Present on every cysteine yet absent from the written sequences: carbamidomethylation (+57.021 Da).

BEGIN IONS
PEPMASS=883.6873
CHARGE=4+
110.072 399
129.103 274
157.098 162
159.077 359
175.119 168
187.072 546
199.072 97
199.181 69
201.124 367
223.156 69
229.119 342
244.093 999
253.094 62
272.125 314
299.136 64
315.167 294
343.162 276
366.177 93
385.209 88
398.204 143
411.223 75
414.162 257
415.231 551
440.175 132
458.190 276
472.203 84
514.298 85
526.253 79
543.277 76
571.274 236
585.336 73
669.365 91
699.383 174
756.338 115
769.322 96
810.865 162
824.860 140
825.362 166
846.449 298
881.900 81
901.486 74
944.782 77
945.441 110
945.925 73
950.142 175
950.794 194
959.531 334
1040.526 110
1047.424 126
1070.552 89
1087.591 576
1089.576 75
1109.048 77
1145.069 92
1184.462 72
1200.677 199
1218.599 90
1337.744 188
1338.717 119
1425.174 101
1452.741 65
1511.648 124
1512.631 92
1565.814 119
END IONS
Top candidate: DAGVDIIPSNDFAHYDHVLDHIQLFNAVPE[Methyl]R
Probability correct: 0.85
Mods: methylation on E30; Chemical formula: C159H235N43O49; Precursor mass error: -0.5 ppm; Observed mass: 3530.720 Da
Ions assigned: y1 +R 175.119 | y3 +PE[Methyl] 415.231 | y4 +V 514.298 | y5 +A 585.336 | y6 +N 699.383 | y7 +F 846.449 | y8 +L 959.531 | y9 +Q 1087.591 | y10 +I 1200.677 | y11 +H 1337.744 | y11^2+ 669.365 | y12 +D 1452.741 | y15^2+ +HVL 901.486 | y17^2+ +YD 1040.526 | y24^3+ 950.142 | b2 +DA 187.072 | b3 +G 244.093 | b4 +V 343.162 | b5 +D 458.190 | b6 +I 571.274 | y3-NH3 398.204 | y9-NH3 1070.552 | b5-H2O 440.175 | a2 159.077 | a4 315.167 | a6 543.277 | int GV-CO 129.103 | int GV 157.098 | int DI-CO 201.124 | int DI 229.119 | int DH 253.094 | int GVD 272.125 | int PSN 299.136 | int LDH 366.177 | int GVDI 385.209 | int AVPE[Methyl] 411.223 | int PSND 414.162 | immonium H 110.072

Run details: Source species: Neurospora crassa. Recorded for this sample: strain: FGSC 2489; genotype: wild type; medium: Vogel's salts, pre-grown on 2% sucrose; treatment: cellobiose; dose: 0.5%; time: 2 minute. Proteolysis: trypsin. Instrument of acquisition: Q Exactive.